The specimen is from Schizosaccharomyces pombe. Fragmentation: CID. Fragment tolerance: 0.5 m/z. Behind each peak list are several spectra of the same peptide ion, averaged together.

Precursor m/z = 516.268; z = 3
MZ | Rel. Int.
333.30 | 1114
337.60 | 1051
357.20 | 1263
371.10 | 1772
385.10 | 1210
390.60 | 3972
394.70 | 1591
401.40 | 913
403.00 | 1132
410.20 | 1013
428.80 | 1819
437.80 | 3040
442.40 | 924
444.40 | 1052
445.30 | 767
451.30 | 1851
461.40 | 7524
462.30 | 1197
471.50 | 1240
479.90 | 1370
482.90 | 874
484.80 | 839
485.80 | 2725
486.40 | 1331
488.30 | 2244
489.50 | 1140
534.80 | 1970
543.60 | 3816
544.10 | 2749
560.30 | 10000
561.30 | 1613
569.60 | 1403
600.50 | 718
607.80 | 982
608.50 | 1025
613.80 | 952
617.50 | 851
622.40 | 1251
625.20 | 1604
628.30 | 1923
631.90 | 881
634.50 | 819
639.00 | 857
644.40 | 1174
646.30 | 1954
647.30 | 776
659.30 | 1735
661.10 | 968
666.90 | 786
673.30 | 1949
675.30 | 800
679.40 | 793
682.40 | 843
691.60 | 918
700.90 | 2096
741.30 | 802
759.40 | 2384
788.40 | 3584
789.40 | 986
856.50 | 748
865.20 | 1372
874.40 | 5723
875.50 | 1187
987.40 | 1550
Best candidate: HYFPTIDLVQDAK
Match confidence: near certain
Runners-up: none
Mods: none; Chemical formula: C72H107N17O21; Calculated mass: 1545.7827 Da; Source protein: PDZ domain-containing protein C23G3.12c (SPAC23G3.12c, Q9P7S1); Protein positions: 943-955
Marked peaks:
ion	m/z
y3+	333.30
y7++	394.70
b7++	437.80
y8++	451.30
y4+	461.40
y4+ isotope	462.30
b9++	543.60
y5+	560.30
y5+ isotope	561.30
b10++	607.80
b5-H2O+	628.30
b5+	646.30
b5+ isotope	647.30
y6+	673.30
b12++	700.90
b6+	759.40
y7+	788.40
y7+ isotope	789.40
b7-H2O+	856.50
b7+	874.40
b7+ isotope	875.50
b8+	987.40